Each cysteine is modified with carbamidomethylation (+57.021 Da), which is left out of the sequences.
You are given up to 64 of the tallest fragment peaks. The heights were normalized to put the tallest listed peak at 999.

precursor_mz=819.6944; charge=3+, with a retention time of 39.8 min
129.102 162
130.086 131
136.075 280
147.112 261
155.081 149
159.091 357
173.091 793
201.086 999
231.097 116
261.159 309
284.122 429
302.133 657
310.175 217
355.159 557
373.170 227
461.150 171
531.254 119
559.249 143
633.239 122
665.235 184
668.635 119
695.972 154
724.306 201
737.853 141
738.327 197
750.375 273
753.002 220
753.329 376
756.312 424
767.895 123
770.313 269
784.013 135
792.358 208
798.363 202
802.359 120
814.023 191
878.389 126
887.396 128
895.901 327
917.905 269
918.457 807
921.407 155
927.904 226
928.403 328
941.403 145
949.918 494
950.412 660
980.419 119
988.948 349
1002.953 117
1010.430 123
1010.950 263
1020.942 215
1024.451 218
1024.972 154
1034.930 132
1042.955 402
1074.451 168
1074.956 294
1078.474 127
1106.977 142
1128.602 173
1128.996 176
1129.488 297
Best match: AETAWGSGDATPM(ox)PLPAPTNQYK + a calcium ion in place of two protons (+37.947 Da) (site open) (low)
Measured neutral mass: 2456.061 Da
Annotated peaks: 147.112 y(1); 310.175 y(2); 750.375 y(6); 918.457 y(8); 1128.602 y(10); 921.407 y(17)++; 949.918 y(18)++; 1042.955 y(19)++; 1078.474 y(20)++; 1128.996 y(21)++; 753.002 y(21)+++; 201.086 b(2); 302.133 b(3); 373.170 b(4); 559.249 b(5); 129.102 y(1)-H2O; 130.086 y(1)-NH3; 941.403 y(18)-NH3++; 1010.950 y(19)-CH4SO++; 284.122 b(3)-H2O; 355.159 b(4)-H2O; 173.091 a(2); 531.254 a(5); 798.363 prec-CH4SO+++; 814.023 prec-NH3+++; 231.097 int ET; 136.075 imm(Y); 159.091 imm(W); 950.412 y(18)++ isotope

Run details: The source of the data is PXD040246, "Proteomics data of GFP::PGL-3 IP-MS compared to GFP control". Taxon: Caenorhabditis elegans. Recorded for this sample: material: embryos; treatment: heat stress (26 °C); extract: GFP-Trap immunoprecipitation. Digestion enzyme: trypsin. MS2 spectra: HCD, acquired on Orbitrap Exploris 480.